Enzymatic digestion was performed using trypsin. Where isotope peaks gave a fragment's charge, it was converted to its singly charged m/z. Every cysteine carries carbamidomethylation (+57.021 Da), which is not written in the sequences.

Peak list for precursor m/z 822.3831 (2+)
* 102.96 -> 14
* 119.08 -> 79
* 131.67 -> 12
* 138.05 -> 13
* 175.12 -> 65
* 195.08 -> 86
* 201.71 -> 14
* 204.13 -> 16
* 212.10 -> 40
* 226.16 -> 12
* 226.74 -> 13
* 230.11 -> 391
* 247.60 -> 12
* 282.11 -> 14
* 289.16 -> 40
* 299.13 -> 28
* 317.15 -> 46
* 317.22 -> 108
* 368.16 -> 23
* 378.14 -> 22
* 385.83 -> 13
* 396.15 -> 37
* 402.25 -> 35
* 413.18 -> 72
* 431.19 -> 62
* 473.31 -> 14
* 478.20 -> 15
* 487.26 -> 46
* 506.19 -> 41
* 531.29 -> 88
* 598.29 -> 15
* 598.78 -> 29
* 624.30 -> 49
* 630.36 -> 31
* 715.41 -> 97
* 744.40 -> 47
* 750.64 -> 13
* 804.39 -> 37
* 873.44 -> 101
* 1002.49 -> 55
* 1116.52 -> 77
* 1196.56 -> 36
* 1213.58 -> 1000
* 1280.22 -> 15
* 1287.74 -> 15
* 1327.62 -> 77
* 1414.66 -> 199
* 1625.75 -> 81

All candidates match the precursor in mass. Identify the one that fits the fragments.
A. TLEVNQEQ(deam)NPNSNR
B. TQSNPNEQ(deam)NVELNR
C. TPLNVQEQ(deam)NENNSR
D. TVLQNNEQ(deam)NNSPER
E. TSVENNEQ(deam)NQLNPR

Option B.

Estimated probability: 95%
Peak annotations:
m/z 175.12: y1
m/z 212.10: b2-H2O
m/z 230.11: b2
m/z 289.16: y2
m/z 299.13: b3-H2O
m/z 317.15: b3
m/z 402.25: y3
m/z 413.18: b4-H2O
m/z 431.19: b4
m/z 531.29: y4
m/z 598.29: y10-H2O^2+
m/z 598.78: y10-NH3^2+
m/z 630.36: y5
m/z 744.40: y6
m/z 873.44: y7
m/z 1002.49: y8
m/z 1116.52: y9
m/z 1196.56: y10-NH3
m/z 1213.58: y10
m/z 1327.62: y11
m/z 1414.66: y12